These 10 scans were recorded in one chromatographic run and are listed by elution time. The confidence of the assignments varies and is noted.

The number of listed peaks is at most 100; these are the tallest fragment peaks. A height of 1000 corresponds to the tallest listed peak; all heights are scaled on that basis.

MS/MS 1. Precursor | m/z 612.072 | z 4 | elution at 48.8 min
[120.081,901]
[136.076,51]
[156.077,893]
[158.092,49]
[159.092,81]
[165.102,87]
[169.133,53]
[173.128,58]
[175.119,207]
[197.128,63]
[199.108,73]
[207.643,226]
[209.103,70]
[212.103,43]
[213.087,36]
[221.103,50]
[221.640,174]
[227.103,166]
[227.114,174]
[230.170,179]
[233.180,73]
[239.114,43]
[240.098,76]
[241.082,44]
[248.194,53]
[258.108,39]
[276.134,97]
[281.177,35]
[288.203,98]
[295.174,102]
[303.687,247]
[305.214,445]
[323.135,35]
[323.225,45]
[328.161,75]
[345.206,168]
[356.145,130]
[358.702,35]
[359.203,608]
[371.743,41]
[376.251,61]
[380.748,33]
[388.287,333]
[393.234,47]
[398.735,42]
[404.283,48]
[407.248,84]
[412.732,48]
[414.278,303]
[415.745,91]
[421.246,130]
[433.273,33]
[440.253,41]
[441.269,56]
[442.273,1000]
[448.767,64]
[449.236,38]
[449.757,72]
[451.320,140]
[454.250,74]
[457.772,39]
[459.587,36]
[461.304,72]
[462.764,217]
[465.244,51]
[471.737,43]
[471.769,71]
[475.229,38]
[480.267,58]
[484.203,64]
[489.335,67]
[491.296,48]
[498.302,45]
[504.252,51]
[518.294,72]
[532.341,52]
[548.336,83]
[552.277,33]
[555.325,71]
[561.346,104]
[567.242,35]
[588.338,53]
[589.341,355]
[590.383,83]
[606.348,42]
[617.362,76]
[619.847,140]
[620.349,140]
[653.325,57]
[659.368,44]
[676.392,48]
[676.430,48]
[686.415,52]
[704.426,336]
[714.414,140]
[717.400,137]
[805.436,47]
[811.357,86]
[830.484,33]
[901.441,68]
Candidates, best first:
- (tmtpro)-HFQLEQDK(tmtpro)PEEQTAH	0.99
Theoretical neutral mass: 2444.2581 Da; Observed mass: 2444.259 Da
Peak assignments: Imm-F = 120.08, y1 = 156.08, internal PE-CO = 199.11, y2-H2O = 209.10, b1++ = 221.64, internal PE = 227.10, y2 = 227.11, internal EQ-H2O = 240.10, internal EQ = 258.11, internal FQ = 276.13, b2++ = 295.17, intact tag = 305.21, y3 = 328.16, internal PEE = 356.15, b3++ = 359.20, a1 = 414.28, b4++ = 415.75, b1 = 442.27, b5++ = 480.27, internal PEEQ = 484.20, internal DK(tmtpro) = 548.34, a2 = 561.35, b2 = 589.34, internal QDK(tmtpro) = 676.39, b3 = 717.40, internal EQDK(tmtpro) = 805.44, y7 = 811.36, b4 = 830.48

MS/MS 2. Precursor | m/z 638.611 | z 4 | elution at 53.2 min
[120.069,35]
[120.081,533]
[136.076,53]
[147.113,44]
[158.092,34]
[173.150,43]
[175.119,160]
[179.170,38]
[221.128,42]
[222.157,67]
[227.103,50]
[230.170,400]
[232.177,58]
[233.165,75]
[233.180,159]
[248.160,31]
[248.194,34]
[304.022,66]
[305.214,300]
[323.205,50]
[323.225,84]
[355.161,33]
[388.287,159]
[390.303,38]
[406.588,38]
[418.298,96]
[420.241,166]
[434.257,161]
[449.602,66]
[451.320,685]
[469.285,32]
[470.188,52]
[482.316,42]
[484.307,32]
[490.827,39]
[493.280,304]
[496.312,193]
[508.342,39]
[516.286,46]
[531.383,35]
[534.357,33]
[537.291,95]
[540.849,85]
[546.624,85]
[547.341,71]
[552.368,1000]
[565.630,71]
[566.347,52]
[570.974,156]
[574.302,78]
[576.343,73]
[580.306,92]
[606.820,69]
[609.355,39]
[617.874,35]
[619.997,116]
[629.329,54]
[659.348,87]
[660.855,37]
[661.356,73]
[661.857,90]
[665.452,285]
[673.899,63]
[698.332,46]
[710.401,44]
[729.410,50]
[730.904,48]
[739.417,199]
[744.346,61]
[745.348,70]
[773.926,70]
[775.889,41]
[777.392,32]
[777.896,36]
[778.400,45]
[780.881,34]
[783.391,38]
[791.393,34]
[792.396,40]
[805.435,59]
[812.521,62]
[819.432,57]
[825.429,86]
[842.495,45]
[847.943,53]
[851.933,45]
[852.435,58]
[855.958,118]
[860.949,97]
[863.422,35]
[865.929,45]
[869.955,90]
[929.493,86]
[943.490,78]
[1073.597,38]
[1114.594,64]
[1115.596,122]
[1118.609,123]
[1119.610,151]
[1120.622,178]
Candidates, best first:
- (tmtpro)-DRK(tmtpro)PEQDC(cam)TFITK(tmtpro) isolated at M+1	0.99
Theoretical neutral mass: 2549.4093 Da; Observed mass: 2550.415 Da (M+1 peak)
Peak assignments: Imm-F = 120.08, internal PE = 227.10, intact tag = 305.21, internal PEQ = 355.16, b1 = 420.24, y1 = 451.32, internal PEQD = 470.19, b7+++ = 493.28, b3-NH3++ = 496.31, y2-H2O = 534.36, b8+++ = 546.62, y2 = 552.37, b2 = 576.34, b9+++ = 580.31, b5-NH3++ = 609.36, b5++ = 617.87, b10+++ = 629.33, y3 = 665.45, b7-NH3++ = 730.90, b7++ = 739.42, y4 = 812.52, b8++ = 819.43, b9-H2O++ = 860.95, b9++ = 869.96, b10++ = 943.49, y6 = 1073.60

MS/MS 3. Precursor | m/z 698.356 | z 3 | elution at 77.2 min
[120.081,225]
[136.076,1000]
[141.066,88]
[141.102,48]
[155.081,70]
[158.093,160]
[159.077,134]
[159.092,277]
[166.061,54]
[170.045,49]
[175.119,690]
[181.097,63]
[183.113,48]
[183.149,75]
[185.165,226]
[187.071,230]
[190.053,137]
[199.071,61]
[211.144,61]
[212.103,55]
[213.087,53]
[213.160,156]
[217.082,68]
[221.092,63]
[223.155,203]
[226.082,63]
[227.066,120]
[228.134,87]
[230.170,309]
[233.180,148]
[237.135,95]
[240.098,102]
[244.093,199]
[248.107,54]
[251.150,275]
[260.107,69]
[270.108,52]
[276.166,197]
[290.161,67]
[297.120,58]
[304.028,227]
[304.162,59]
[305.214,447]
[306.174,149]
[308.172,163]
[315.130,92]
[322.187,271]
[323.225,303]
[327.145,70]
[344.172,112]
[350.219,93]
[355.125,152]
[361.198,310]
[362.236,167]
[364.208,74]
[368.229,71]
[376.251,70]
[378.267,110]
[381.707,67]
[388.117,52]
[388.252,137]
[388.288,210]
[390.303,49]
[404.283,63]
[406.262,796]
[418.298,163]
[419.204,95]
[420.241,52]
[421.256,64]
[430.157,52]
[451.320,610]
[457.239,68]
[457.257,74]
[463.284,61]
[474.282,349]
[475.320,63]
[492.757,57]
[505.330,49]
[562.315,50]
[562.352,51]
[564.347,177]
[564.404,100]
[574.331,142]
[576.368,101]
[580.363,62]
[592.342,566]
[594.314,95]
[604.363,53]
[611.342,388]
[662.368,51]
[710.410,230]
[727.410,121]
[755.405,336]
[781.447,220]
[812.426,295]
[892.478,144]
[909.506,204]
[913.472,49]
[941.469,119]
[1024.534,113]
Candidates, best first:
- (tmtpro)-TWYGEQDQAVHLWR	0.99
Theoretical neutral mass: 2092.0451 Da; Observed mass: 2092.046 Da
Peak assignments: Imm-Y = 136.08, y1-NH3 = 158.09, internal GE-CO = 159.08, Imm-W = 159.09, y1 = 175.12, internal GE = 187.07, internal YG = 221.09, internal HL-CO = 223.16, internal VH = 237.14, internal QD = 244.09, internal HL = 251.15, internal GEQ-H2O = 297.12, intact tag = 305.21, y4++ = 306.17, internal AVH = 308.17, internal GEQ = 315.13, y2-NH3 = 344.17, internal VHL = 350.22, y2 = 361.20, a1 = 378.27, b1 = 406.26, internal AVHL = 421.26, internal GEQD = 430.16, y3-NH3 = 457.26, y3 = 474.28, a2 = 564.35, b2-H2O = 574.33, b2 = 592.34, y4-NH3 = 594.31, y4 = 611.34, y5 = 710.41, a3 = 727.41, b3 = 755.41, y6 = 781.45, b4 = 812.43, y7-NH3 = 892.48, y7 = 909.51, a5 = 913.47, b5 = 941.47, y8 = 1024.53

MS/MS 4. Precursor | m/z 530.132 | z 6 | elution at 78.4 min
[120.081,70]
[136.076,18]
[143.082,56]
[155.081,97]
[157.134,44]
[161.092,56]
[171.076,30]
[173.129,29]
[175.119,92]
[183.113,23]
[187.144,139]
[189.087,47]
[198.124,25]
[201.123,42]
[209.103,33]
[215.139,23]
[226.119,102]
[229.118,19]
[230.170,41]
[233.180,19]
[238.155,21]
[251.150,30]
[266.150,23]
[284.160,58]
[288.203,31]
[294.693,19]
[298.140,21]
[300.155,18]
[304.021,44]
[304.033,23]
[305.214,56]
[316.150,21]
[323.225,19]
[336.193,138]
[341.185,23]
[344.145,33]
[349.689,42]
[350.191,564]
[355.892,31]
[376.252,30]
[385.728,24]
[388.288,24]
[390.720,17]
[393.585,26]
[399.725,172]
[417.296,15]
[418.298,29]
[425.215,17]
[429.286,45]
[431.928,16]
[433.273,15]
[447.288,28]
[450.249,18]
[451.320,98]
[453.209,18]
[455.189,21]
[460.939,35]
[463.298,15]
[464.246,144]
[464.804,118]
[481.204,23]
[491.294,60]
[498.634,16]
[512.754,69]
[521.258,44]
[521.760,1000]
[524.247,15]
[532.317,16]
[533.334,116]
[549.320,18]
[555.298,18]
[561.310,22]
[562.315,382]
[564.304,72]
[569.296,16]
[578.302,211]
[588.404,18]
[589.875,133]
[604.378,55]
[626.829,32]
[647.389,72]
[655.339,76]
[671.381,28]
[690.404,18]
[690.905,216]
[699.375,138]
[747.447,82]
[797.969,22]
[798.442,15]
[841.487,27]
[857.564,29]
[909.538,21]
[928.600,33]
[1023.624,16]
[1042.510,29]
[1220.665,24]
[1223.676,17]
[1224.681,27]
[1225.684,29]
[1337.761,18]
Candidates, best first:
- (tmtpro)-AADHVEDLPGALSTLSDLHAHK(tmtpro)LR isolated at M+1	0.99
Theoretical neutral mass: 3173.7442 Da; Observed mass: 3174.748 Da (M+1 peak)
Peak assignments: internal PG = 155.08, internal ST-CO = 161.09, internal ST-H2O = 171.08, internal LS-CO = 173.13, y1 = 175.12, internal LS-H2O = 183.11, internal TL-CO = 187.14, internal ST = 189.09, internal LS = 201.12, internal HA = 209.10, internal TL = 215.14, internal PGA = 226.12, internal VE = 229.12, internal LH = 251.15, y2 = 288.20, internal LSD-H2O = 298.14, intact tag = 305.21, internal LSD = 316.15, b4-H2O++ = 341.19, internal VED = 344.15, b4++ = 350.19, y6+++ = 355.89, b1 = 376.25, b5-H2O++ = 390.72, y7+++ = 393.59, b5++ = 399.73, y4++ = 429.29, y8+++ = 431.93, b2 = 447.29, internal SDLH = 453.21, y9+++ = 460.94, b6++ = 464.25, y5++ = 464.80, internal DHVE = 481.20, y10+++ = 498.63, b7-H2O++ = 512.75, b7++ = 521.76, y11+++ = 532.32, y6++ = 533.33, b3 = 562.32, b8-H2O++ = 569.30, b8++ = 578.30, y7++ = 589.88, b9++ = 626.83, y8++ = 647.39, b10++ = 655.34, a4 = 671.38, y9++ = 690.91, b4 = 699.38, y10++ = 747.45, y11++ = 797.97, b5 = 798.44, y12++ = 841.49, y4 = 857.56, y5 = 928.60, b7 = 1042.51

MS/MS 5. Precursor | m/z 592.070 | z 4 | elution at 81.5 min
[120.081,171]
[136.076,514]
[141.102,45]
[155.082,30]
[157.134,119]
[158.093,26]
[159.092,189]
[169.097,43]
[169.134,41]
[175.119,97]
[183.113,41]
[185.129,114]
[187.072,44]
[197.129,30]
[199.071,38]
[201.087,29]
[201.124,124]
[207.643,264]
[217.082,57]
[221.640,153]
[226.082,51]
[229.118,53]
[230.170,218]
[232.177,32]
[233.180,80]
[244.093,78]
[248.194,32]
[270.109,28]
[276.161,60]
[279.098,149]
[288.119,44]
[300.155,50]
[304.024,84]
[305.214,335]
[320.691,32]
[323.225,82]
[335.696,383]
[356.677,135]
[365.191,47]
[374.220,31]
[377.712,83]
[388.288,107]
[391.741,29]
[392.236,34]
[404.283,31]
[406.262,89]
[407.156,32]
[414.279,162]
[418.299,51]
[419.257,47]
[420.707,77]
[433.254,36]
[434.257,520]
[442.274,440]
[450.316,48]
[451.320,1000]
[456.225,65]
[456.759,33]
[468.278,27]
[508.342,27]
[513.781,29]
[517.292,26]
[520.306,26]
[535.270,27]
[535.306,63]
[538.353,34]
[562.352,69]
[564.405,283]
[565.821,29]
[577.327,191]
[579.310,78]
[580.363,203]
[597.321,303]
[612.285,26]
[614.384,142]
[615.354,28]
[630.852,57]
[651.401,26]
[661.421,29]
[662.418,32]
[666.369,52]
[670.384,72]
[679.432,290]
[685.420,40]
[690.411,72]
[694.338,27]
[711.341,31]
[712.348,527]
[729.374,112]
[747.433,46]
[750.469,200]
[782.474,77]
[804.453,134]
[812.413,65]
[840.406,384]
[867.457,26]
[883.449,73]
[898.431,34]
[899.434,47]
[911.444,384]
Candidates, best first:
- (tmtpro)-NTGLGGYSEALTDPAYK(tmtpro)	0.99
Theoretical neutral mass: 2364.2458 Da; Observed mass: 2364.251 Da
Peak assignments: Imm-Y = 136.08, internal SEA-H2O = 270.11, internal SEA = 288.12, intact tag = 305.21, y4++ = 391.74, b1 = 419.26, y1 = 451.32, b2 = 520.31, b3 = 577.33, y2 = 614.38, a4 = 662.42, y3 = 685.42, b4 = 690.41, b5 = 747.43, y4 = 782.47, b6 = 804.45

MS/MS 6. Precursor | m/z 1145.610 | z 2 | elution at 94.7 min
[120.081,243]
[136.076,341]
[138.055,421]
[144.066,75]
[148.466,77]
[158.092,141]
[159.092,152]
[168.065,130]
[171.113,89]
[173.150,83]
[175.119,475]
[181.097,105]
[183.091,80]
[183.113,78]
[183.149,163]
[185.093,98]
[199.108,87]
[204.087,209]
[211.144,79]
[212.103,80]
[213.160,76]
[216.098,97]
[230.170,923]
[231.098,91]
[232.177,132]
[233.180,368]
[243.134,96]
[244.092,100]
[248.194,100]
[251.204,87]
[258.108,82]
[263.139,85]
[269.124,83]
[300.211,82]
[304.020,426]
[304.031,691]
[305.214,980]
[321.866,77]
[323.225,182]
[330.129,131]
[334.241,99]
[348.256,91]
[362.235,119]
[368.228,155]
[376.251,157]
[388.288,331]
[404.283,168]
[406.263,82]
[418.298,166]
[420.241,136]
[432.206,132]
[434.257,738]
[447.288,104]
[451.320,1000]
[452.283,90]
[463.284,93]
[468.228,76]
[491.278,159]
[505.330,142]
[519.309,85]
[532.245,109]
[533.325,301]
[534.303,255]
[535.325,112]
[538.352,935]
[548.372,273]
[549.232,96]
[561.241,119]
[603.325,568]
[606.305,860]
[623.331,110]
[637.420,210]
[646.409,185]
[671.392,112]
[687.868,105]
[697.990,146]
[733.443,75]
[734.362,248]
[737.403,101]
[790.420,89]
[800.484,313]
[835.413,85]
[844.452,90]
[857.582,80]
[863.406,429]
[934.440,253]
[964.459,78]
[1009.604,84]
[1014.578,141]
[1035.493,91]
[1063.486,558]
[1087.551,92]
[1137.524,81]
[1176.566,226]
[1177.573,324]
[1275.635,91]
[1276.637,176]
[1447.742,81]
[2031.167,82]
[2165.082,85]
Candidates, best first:
- (tmtpro)-GEDQEAELVVDYVSK(tmtpro) isolated at M+1	0.99
Theoretical neutral mass: 2288.2033 Da; Observed mass: 2289.205 Da (M+1 peak)
Peak assignments: Imm-Y = 136.08, intact tag = 305.21, internal EAE = 330.13, a1 = 334.24, b1 = 362.24, y1 = 451.32, a2 = 463.28, b2 = 491.28, y2 = 538.35, b3 = 606.31, y3 = 637.42, b4 = 734.36, y4 = 800.48, a5 = 835.41, b5 = 863.41, b6 = 934.44, y6 = 1014.58, a7 = 1035.49, b7 = 1063.49, b8 = 1176.57, b8 iso1 = 1177.57, b9 = 1275.64, b9 iso1 = 1276.64

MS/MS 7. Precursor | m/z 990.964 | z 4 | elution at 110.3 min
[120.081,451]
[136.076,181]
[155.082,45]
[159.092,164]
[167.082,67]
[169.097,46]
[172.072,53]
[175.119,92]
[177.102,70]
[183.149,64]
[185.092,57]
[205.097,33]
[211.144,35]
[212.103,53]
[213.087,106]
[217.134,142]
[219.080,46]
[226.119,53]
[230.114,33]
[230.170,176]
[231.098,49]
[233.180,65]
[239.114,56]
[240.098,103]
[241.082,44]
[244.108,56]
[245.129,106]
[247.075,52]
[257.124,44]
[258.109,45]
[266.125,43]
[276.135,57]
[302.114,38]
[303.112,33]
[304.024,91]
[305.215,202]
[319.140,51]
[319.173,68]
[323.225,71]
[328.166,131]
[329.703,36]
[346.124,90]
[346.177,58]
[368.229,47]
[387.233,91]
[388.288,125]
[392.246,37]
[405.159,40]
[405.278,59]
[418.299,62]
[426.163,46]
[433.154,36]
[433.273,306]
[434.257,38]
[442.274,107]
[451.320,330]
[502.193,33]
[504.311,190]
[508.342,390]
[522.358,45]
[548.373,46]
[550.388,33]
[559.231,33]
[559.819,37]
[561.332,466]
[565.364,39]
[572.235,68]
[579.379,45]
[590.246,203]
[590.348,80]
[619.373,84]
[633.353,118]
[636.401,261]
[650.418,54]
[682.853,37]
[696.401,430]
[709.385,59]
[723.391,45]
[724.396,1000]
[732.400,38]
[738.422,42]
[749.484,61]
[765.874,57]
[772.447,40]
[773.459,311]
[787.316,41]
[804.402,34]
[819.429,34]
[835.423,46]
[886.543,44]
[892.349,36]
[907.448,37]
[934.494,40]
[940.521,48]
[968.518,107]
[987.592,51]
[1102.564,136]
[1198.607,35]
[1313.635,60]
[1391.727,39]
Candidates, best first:
- (tmtpro)-QAGYPFTEDMN(deam)GFQQEGFGWMDMTIHQGK(tmtpro) isolated at M+1	0.80
- other	0.20
Observed mass: 3959.827 Da (M+1 peak)
Peak assignments: Imm-F = 120.08, Imm-Y = 136.08, Imm-W = 159.09, internal GF-CO = 177.10, internal GF = 205.10, internal TE-H2O = 213.09, internal PF-CO = 217.13, internal DM-CO = 219.08, internal QE-CO = 230.11, internal TE = 231.10, internal QE-H2O = 240.10, internal GW = 244.11, internal PF = 245.13, internal DM = 247.08, internal QQ = 257.12, internal QE = 258.11, internal HQ = 266.13, internal FQ = 276.14, intact tag = 305.22, internal PFT-H2O = 328.17, internal TED = 346.12, internal PFT = 346.18, y4++ = 387.23, a1 = 405.28, internal WMD = 433.15, b1 = 433.27, y1 = 451.32, b2 = 504.31, y2 = 508.34, y7++ = 559.82, b3 = 561.33, internal PFTED = 590.25, y3-NH3 = 619.37, y3 = 636.40, y9++ = 682.85, a4 = 696.40, b4 = 724.40, y4 = 773.46, y11++ = 804.40, y5 = 886.54, a6 = 940.52, b6 = 968.52, y6 = 987.59, b8 = 1198.61, b9 = 1313.64

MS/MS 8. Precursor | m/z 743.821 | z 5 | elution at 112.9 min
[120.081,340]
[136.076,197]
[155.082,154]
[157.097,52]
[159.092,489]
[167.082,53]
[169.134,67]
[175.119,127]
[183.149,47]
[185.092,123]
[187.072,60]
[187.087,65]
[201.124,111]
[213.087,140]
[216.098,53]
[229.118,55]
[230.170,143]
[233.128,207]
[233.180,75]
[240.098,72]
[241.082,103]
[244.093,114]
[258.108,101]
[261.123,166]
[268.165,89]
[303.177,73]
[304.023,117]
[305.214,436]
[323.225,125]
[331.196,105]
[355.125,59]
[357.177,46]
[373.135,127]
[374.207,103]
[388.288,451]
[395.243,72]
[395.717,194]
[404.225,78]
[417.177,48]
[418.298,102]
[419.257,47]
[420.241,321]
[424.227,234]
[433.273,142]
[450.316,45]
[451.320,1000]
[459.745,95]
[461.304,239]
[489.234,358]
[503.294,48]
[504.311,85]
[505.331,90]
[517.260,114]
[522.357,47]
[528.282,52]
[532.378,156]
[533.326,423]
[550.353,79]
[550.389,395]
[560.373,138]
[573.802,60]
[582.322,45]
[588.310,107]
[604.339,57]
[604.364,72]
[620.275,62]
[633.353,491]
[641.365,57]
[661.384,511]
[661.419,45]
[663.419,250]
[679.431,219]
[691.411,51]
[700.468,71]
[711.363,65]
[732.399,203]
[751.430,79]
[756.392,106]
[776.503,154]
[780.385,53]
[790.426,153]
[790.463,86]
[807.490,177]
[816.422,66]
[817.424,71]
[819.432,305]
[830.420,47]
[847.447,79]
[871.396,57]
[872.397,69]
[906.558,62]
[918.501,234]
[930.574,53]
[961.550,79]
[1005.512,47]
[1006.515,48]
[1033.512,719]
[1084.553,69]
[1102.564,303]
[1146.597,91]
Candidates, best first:
- (tmtpro)-DIQEGADILMVK(tmtpro)PGLPYLDMVQEVK(tmtpro) isolated at M+1	0.99
Theoretical neutral mass: 3713.0605 Da; Observed mass: 3714.069 Da (M+1 peak)
Peak assignments: Imm-Y = 136.08, internal EGA-H2O = 240.10, internal GAD = 244.09, internal EGA = 258.11, internal PGL = 268.17, intact tag = 305.21, internal VQE = 357.18, internal EGAD = 373.14, internal LPY = 374.21, y4-H2O++ = 395.24, b1 = 420.24, y1 = 451.32, internal PYLD = 489.23, a2 = 505.33, internal PGLPY = 528.28, y2-H2O = 532.38, b2 = 533.33, y2 = 550.39, internal PYLDM = 620.28, y8++ = 633.35, internal PGLPYL = 641.37, b3 = 661.38, y3-H2O = 661.42, internal MVK(tmtpro) = 663.42, y3 = 679.43, internal K(tmtpro)PGL = 700.47, internal LMVK(tmtpro) = 776.50, b4 = 790.43, y4-NH3 = 790.46, y4 = 807.49, b5-NH3 = 830.42, b5 = 847.45, y5 = 906.56, b12++ = 961.55, a7 = 1005.51, a7 iso1 = 1006.52, b7 = 1033.51, b8 = 1146.60

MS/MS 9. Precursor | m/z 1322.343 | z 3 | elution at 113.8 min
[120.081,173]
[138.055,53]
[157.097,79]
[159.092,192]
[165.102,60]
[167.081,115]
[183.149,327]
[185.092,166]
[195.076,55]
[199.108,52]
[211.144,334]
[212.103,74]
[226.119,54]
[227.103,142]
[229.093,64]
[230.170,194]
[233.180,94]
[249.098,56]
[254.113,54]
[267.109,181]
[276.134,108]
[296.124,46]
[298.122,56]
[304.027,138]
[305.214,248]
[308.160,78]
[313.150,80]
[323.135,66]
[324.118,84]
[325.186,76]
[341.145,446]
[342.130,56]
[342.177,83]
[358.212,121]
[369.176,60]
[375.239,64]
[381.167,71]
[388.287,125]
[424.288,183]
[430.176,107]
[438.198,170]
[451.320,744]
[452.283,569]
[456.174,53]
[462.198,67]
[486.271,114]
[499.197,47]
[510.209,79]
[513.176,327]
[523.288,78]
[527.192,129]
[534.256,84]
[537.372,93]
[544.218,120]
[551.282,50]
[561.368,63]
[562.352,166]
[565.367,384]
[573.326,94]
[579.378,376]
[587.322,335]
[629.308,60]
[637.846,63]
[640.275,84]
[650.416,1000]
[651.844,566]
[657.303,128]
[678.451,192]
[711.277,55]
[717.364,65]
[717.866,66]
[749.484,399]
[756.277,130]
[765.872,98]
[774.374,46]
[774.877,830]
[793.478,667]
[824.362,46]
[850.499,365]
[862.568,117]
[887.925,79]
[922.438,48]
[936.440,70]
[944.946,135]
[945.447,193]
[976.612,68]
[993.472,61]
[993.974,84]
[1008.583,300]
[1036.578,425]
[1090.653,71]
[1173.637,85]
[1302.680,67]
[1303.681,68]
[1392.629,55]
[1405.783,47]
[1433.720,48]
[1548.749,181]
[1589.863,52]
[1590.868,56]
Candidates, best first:
- (tmtpro)-FILDGWHEMDPENPLFQPSPSMNNLVAQK(tmtpro) isolated at M+2	0.99
Theoretical neutral mass: 3961.9992 Da; Observed mass: 3964.007 Da (M+2 peak)
Peak assignments: Imm-F = 120.08, internal PS-CO = 157.10, Imm-W = 159.09, internal PS-H2O = 167.08, internal PL-CO = 183.15, internal PS = 185.09, internal PE-CO = 199.11, internal PL = 211.14, internal NP = 212.10, internal QP = 226.12, internal PE = 227.10, internal NN = 229.09, internal HE-H2O = 249.10, internal HE = 267.11, internal FQ = 276.13, intact tag = 305.21, internal QPS = 313.15, internal PEN-H2O = 323.14, internal DPE-H2O = 324.12, internal NPL = 325.19, internal PEN = 341.15, internal DPE = 342.13, internal NNL = 342.18, internal PLF = 358.21, internal PSPS = 369.18, internal GWH = 381.17, a1 = 424.29, internal PSMN = 430.18, internal PENP = 438.20, y1 = 451.32, b1 = 452.28, internal DPEN = 456.17, internal PLFQ = 486.27, internal GWHE = 510.21, internal HEMD = 513.18, a2 = 537.37, internal PSMNN = 544.22, internal PENPL = 551.28, y2-H2O = 561.37, y2-NH3 = 562.35, b2 = 565.37, y2 = 579.38, b7++ = 587.32, y3 = 650.42, b8++ = 651.84, internal PSMNNL = 657.30, b3 = 678.45, b9++ = 717.36, b9++ iso1 = 717.87, y4 = 749.48, b10-H2O++ = 765.87, b10++ = 774.88, b4 = 793.48, b5 = 850.50, y5 = 862.57, b12++ = 887.93, b13-NH3++ = 936.44, b13++ = 944.95, b13++ iso1 = 945.45, y6 = 976.61, b14++ = 993.47, b14++ iso1 = 993.97, a6 = 1008.58, b6 = 1036.58, y7 = 1090.65, b7 = 1173.64, b8 = 1302.68, b8 iso1 = 1303.68, y10 = 1405.78, b9 = 1433.72, b10 = 1548.75, y12 = 1589.86, y12 iso1 = 1590.87

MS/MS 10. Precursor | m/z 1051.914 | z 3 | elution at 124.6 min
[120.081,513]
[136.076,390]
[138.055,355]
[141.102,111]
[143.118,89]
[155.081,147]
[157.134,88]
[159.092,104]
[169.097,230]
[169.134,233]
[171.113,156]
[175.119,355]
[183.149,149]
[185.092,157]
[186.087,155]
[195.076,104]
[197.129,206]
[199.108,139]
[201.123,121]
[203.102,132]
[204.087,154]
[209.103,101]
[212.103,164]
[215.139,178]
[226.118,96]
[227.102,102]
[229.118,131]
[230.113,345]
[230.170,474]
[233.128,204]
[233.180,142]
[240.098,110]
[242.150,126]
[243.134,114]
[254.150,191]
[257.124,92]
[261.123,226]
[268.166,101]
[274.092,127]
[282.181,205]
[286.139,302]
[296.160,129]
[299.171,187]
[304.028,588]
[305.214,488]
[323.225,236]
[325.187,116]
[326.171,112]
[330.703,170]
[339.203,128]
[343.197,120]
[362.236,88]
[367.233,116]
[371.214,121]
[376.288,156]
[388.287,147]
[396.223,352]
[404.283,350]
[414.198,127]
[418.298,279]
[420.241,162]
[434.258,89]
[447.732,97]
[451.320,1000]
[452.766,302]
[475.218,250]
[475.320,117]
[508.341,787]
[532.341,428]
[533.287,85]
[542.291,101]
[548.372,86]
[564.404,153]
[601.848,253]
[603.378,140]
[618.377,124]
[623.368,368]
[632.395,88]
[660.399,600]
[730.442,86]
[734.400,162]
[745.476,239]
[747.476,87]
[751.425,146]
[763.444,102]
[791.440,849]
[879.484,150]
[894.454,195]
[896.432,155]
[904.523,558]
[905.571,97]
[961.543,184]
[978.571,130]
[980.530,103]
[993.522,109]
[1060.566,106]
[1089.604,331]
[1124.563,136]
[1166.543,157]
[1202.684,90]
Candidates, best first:
- (tmtpro)-VQQMIGQIDGLITQLETTQQN(deam)GK(tmtpro) isolated at M+1	0.90
Theoretical neutral mass: 3151.7044 Da; Observed mass: 3152.720 Da (M+1 peak)
Peak assignments: internal IDG = 286.14, internal IGQ = 299.17, intact tag = 305.21, internal ITQ-H2O = 325.19, internal ITQ = 343.20, a1 = 376.29, b1 = 404.28, internal GQID = 414.20, y1 = 451.32, y2 = 508.34, b2 = 532.34, y3 = 623.37, b3 = 660.40, y4-NH3 = 734.40, y4 = 751.43, a4 = 763.44, b4 = 791.44, y5 = 879.48, b5 = 904.52, b6 = 961.54, y6 = 980.53, b7 = 1089.60, b8 = 1202.68

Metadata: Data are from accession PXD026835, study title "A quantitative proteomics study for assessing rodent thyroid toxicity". The sample was taken from Rattus norvegicus. Sample conditions: strain: Wistar (RjHan:WI), male; material: liver; fraction: 2. The protein sample was treated with trypsin for digestion. Instrument: Q Exactive HF (fragmentation by HCD).